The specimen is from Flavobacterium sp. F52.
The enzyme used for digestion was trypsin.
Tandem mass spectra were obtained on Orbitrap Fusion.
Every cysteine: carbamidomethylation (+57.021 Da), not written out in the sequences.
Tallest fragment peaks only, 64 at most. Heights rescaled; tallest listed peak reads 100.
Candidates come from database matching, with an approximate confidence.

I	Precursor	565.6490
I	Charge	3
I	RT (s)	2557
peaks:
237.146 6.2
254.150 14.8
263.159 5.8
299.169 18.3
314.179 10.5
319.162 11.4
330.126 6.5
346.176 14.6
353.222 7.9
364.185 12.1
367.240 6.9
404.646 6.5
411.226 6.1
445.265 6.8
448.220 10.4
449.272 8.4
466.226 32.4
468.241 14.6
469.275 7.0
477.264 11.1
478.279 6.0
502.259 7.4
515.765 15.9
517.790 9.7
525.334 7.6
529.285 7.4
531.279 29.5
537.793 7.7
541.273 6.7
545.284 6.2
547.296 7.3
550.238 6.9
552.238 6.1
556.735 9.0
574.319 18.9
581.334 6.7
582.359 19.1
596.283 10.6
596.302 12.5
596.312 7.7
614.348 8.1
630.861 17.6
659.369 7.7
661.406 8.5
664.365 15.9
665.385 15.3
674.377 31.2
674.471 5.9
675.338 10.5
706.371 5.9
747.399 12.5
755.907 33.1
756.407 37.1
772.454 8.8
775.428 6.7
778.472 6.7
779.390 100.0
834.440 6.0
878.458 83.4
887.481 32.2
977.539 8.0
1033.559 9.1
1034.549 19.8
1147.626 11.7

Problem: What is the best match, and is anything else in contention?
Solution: ALYSLLFDLKPDTAK
ID confidence: almost certain, 99%

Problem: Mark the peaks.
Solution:
| m/z | ion |
|---|---|
| 346.176 | internal-LYS-H2O |
| 364.185 | internal-LYS |
| 531.279 | y5 |
| 574.319 | y10++ |
| 630.861 | y11++ |
| 659.369 | y6 |
| 674.377 | y12++ |
| 747.399 | y13-NH3++ |
| 755.907 | y13++ |
| 756.407 | y13++ isotope |
| 772.454 | y7 |
| 887.481 | y8 |
| 1034.549 | y9 |
| 1147.626 | y10 |